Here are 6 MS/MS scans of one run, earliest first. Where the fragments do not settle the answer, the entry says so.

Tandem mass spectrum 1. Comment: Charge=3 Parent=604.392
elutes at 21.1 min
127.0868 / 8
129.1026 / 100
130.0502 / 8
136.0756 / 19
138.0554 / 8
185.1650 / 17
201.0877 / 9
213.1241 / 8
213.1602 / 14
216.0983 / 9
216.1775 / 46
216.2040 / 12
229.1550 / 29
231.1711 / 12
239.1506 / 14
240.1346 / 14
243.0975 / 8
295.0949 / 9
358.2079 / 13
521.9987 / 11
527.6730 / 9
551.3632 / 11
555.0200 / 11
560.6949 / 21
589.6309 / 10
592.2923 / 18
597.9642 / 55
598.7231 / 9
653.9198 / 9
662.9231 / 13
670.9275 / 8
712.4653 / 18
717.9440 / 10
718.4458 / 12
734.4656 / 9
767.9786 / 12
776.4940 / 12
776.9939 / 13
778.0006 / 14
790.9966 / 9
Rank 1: KQTLKSLRQGKAKLVL
ID confidence: 90%
Competing matches: none
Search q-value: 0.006
Residues the ladder does not order: K1-Q2, K5-K13, V15-L16
Peaks accounted for:
127.0868 / 8 "unknown"
129.1026 / 100 "unknown"
130.0502 / 8 "unknown"
136.0756 / 19 "unknown"
138.0554 / 8 "unknown"
185.1650 / 17 "unknown"
201.0877 / 9 "unknown"
213.1241 / 8 "unknown"
213.1602 / 14 "y2-18"
216.0983 / 9 "unknown"
216.1775 / 46 "unknown"
216.2040 / 12 "unknown"
229.1550 / 29 "unknown"
231.1711 / 12 "y2"
239.1506 / 14 "b2-18"
240.1346 / 14 "b2-17"
243.0975 / 8 "unknown"
295.0949 / 9 "unknown"
358.2079 / 13 "b3"
521.9987 / 11 "unknown"
527.6730 / 9 "unknown"
551.3632 / 11 "unknown"
555.0200 / 11 "unknown"
560.6949 / 21 "unknown"
589.6309 / 10 "unknown"
592.2923 / 18 "unknown"
597.9642 / 55 "unknown"
598.7231 / 9 "precursor-17^3+"
653.9198 / 9 "unknown"
662.9231 / 13 "unknown"
670.9275 / 8 "y12^2+"
712.4653 / 18 "unknown"
717.9440 / 10 "unknown"
718.4458 / 12 "unknown"
734.4656 / 9 "b13^2+"
767.9786 / 12 "unknown"
776.4940 / 12 "unknown"
776.9939 / 13 "unknown"
778.0006 / 14 "y14^2+"
790.9966 / 9 "b14^2+"

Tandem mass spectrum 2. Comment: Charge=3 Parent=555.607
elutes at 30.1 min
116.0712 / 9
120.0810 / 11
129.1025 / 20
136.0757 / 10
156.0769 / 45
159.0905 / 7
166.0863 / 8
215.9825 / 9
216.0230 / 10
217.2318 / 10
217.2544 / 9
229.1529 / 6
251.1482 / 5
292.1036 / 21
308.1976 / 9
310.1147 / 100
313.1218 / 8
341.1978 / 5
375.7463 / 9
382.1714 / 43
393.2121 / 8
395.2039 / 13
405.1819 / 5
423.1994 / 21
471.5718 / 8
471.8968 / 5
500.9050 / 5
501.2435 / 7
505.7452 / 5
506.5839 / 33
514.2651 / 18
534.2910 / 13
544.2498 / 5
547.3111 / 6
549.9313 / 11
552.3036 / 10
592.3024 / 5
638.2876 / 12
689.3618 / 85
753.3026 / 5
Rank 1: HRRYLWDNRDSF
ID confidence: 75%
Competing matches: none
Peaks accounted for:
116.0712 / 9 "unknown"
120.0810 / 11 "F immonium"
129.1025 / 20 "unknown"
136.0757 / 10 "Y immonium"
156.0769 / 45 "unknown"
159.0905 / 7 "W immonium"
166.0863 / 8 "y1"
215.9825 / 9 "unknown"
216.0230 / 10 "unknown"
217.2318 / 10 "unknown"
217.2544 / 9 "unknown"
229.1529 / 6 "unknown"
251.1482 / 5 "unknown"
292.1036 / 21 "unknown"
308.1976 / 9 "unknown"
310.1147 / 100 "unknown"
313.1218 / 8 "unknown"
341.1978 / 5 "unknown"
375.7463 / 9 "unknown"
382.1714 / 43 "unknown"
393.2121 / 8 "unknown"
395.2039 / 13 "unknown"
405.1819 / 5 "unknown"
423.1994 / 21 "unknown"
471.5718 / 8 "unknown"
471.8968 / 5 "unknown"
500.9050 / 5 "unknown"
501.2435 / 7 "unknown"
505.7452 / 5 "b7-17^2+"
506.5839 / 33 "unknown"
514.2651 / 18 "b7^2+"
534.2910 / 13 "unknown"
544.2498 / 5 "unknown"
547.3111 / 6 "unknown"
549.9313 / 11 "precursor-17^3+"
552.3036 / 10 "unknown"
592.3024 / 5 "unknown"
638.2876 / 12 "y5"
689.3618 / 85 "unknown"
753.3026 / 5 "y6"

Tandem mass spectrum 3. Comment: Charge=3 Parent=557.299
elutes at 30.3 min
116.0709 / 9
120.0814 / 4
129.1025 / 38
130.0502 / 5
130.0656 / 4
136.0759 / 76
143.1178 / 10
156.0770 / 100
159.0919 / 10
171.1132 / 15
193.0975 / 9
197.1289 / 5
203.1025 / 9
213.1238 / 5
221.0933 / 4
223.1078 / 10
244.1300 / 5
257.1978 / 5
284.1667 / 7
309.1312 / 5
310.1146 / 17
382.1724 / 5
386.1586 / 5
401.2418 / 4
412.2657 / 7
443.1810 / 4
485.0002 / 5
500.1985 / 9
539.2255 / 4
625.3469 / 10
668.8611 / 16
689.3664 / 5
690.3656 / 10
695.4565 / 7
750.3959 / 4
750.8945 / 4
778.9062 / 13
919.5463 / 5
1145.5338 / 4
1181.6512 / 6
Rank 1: LGYSSGWSHGLIKKH
ID confidence: 99%
Competing matches: none
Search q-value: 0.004
Residues the ladder does not order: S5-W7, S8-H9, G10-L11
Peaks accounted for:
116.0709 / 9 "unknown"
120.0814 / 4 "unknown"
129.1025 / 38 "unknown"
130.0502 / 5 "unknown"
130.0656 / 4 "unknown"
136.0759 / 76 "Y immonium"
143.1178 / 10 "a2"
156.0770 / 100 "y1"
159.0919 / 10 "W immonium"
171.1132 / 15 "b2"
193.0975 / 9 "int GY-28"
197.1289 / 5 "unknown"
203.1025 / 9 "unknown"
213.1238 / 5 "unknown"
221.0933 / 4 "int GY"
223.1078 / 10 "unknown"
244.1300 / 5 "unknown"
257.1978 / 5 "int KK"
284.1667 / 7 "y2"
309.1312 / 5 "unknown"
310.1146 / 17 "unknown"
382.1724 / 5 "unknown"
386.1586 / 5 "unknown"
401.2418 / 4 "unknown"
412.2657 / 7 "y3"
443.1810 / 4 "unknown"
485.0002 / 5 "unknown"
500.1985 / 9 "unknown"
539.2255 / 4 "unknown"
625.3469 / 10 "y11^2+"
668.8611 / 16 "y12^2+"
689.3664 / 5 "unknown"
690.3656 / 10 "unknown"
695.4565 / 7 "y6"
750.3959 / 4 "y13^2+"
750.8945 / 4 "y13^2+ M+1"
778.9062 / 13 "y14^2+"
919.5463 / 5 "y8"
1145.5338 / 4 "b11"
1181.6512 / 6 "unknown"

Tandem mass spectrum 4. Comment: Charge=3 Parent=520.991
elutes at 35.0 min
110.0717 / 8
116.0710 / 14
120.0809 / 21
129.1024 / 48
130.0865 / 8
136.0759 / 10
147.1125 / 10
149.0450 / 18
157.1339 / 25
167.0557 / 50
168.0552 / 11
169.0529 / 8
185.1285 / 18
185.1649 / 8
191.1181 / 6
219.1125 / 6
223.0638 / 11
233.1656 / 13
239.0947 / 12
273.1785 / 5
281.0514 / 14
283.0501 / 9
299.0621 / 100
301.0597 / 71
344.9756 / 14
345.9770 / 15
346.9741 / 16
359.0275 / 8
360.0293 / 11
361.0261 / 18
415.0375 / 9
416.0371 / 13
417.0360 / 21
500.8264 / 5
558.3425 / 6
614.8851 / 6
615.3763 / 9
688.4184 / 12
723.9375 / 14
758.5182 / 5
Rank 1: not identified

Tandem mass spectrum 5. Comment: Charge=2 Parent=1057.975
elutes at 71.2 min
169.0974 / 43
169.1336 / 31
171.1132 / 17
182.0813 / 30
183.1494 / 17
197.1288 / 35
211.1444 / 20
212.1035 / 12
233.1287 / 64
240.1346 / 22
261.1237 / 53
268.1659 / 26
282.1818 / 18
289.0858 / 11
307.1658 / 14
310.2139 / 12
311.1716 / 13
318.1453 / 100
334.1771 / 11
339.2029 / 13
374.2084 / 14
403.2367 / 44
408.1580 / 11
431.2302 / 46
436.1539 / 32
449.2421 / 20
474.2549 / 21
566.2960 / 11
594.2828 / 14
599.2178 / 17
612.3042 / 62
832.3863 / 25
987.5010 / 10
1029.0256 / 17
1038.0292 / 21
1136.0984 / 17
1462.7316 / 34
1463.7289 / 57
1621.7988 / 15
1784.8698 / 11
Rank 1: LAYSSYGSYGYAGYPYGLY
ID confidence: 60%
Competing matches: none
Peaks accounted for:
169.0974 / 43 "unknown"
169.1336 / 31 "unknown"
171.1132 / 17 "unknown"
182.0813 / 30 "y1"
183.1494 / 17 "unknown"
197.1288 / 35 "unknown"
211.1444 / 20 "unknown"
212.1035 / 12 "unknown"
233.1287 / 64 "unknown"
240.1346 / 22 "unknown"
261.1237 / 53 "unknown"
268.1659 / 26 "unknown"
282.1818 / 18 "unknown"
289.0858 / 11 "unknown"
307.1658 / 14 "unknown"
310.2139 / 12 "unknown"
311.1716 / 13 "unknown"
318.1453 / 100 "unknown"
334.1771 / 11 "y3-18"
339.2029 / 13 "unknown"
374.2084 / 14 "unknown"
403.2367 / 44 "unknown"
408.1580 / 11 "unknown"
431.2302 / 46 "unknown"
436.1539 / 32 "unknown"
449.2421 / 20 "unknown"
474.2549 / 21 "unknown"
566.2960 / 11 "unknown"
594.2828 / 14 "unknown"
599.2178 / 17 "unknown"
612.3042 / 62 "y5"
832.3863 / 25 "y7"
987.5010 / 10 "unknown"
1029.0256 / 17 "unknown"
1038.0292 / 21 "unknown"
1136.0984 / 17 "unknown"
1462.7316 / 34 "unknown"
1463.7289 / 57 "unknown"
1621.7988 / 15 "unknown"
1784.8698 / 11 "unknown"

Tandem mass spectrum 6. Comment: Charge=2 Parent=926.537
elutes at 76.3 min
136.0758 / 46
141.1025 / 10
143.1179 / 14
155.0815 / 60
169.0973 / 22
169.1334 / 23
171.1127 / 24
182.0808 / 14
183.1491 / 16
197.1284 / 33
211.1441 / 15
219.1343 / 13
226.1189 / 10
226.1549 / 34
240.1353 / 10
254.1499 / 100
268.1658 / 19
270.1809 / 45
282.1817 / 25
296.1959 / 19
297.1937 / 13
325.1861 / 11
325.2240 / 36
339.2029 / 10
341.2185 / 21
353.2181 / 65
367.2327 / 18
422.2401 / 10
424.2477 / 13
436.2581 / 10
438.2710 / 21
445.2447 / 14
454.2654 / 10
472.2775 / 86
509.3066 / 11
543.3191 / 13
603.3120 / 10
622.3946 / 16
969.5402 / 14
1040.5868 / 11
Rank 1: GIVAPLAYSAPVVAAPGVVT
ID confidence: 90%
Competing matches: none
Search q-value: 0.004
Residues the ladder does not order: G1-I2, L6-A7, Y8-P11, V12-A14, P16-V18, V19-T20
Peaks accounted for:
136.0758 / 46 "Y immonium"
141.1025 / 10 "unknown"
143.1179 / 14 "a2"
155.0815 / 60 "unknown"
169.0973 / 22 "unknown"
169.1334 / 23 "unknown"
171.1127 / 24 "b2"
182.0808 / 14 "unknown"
183.1491 / 16 "unknown"
197.1284 / 33 "unknown"
211.1441 / 15 "unknown"
219.1343 / 13 "y2"
226.1189 / 10 "int APG"
226.1549 / 34 "unknown"
240.1353 / 10 "int AAP"
254.1499 / 100 "int PGV"
268.1658 / 19 "int VAP"
270.1809 / 45 "b3"
282.1817 / 25 "int APL"
296.1959 / 19 "int PVV"
297.1937 / 13 "unknown"
325.1861 / 11 "int APGV"
325.2240 / 36 "unknown"
339.2029 / 10 "int VAAP"
341.2185 / 21 "b4"
353.2181 / 65 "int APLA"
367.2327 / 18 "int APVV"
422.2401 / 10 "unknown"
424.2477 / 13 "unknown"
436.2581 / 10 "unknown"
438.2710 / 21 "b5"
445.2447 / 14 "int PLAY"
454.2654 / 10 "y5-18"
472.2775 / 86 "y5"
509.3066 / 11 "unknown"
543.3191 / 13 "y6"
603.3120 / 10 "int PLAYSA"
622.3946 / 16 "b7"
969.5402 / 14 "unknown"
1040.5868 / 11 "b11"

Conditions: Taxonomy: Hermetia illucens. Sample conditions: material: whole larvae; time: fifth-instar larvae, 24 h after challenge; treatment: untreated control; extract: 8 M urea lysate, ultrafiltration filtrate (peptides). Enzyme field: none; sample not digested. Data were collected with HCD fragmentation on Q Exactive HF-X.